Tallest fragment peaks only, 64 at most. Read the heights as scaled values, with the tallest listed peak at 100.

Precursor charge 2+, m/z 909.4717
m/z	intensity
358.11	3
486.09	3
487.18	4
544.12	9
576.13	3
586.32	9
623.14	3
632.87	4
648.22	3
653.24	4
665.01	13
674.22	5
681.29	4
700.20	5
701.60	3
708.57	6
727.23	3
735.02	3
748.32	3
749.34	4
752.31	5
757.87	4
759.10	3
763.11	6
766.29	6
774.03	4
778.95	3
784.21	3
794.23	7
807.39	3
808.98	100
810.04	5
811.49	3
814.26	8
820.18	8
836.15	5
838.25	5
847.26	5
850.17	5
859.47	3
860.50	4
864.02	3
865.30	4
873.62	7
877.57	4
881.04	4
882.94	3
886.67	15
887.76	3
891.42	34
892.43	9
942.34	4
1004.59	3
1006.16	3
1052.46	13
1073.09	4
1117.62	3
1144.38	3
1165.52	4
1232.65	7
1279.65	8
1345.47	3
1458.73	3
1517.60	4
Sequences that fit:
  NSLSHNLSTYDLLNVK (99%)
Calculated monoisotopic mass: 1816.9319 Da
Precursor error: -1.7 ppm
Intensity explained: 38%
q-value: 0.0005
Neutral mass: 1816.929 Da
Ions assigned:
358.11	3	none
486.09	3	none
487.18	4	none
544.12	9	none
576.13	3	none
586.32	9	y5
623.14	3	none
632.87	4	none
648.22	3	none
653.24	4	b6
665.01	13	none
674.22	5	none
681.29	4	none
700.20	5	none
701.60	3	none
708.57	6	none
727.23	3	none
735.02	3	none
748.32	3	b7-18
749.34	4	b7-17
752.31	5	y13^2+
757.87	4	none
759.10	3	none
763.11	6	none
766.29	6	b7
774.03	4	none
778.95	3	none
784.21	3	none
794.23	7	none
807.39	3	none
808.98	100	y14^2+
810.04	5	none
811.49	3	none
814.26	8	none
820.18	8	none
836.15	5	none
838.25	5	none
847.26	5	none
850.17	5	none
859.47	3	none
860.50	4	none
864.02	3	none
865.30	4	none
873.62	7	none
877.57	4	none
881.04	4	none
882.94	3	none
886.67	15	none
887.76	3	none
891.42	34	none
892.43	9	none
942.34	4	none
1004.59	3	none
1006.16	3	none
1052.46	13	y9
1073.09	4	none
1117.62	3	b10
1144.38	3	none
1165.52	4	y10
1232.65	7	none
1279.65	8	y11
1345.47	3	b12
1458.73	3	b13
1517.60	4	none

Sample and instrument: Peptides were generated by digestion with trypsin. Precursors were fragmented using CID; instrument: Orbitrap Fusion Lumos. Fragment tolerance: 0.5 m/z.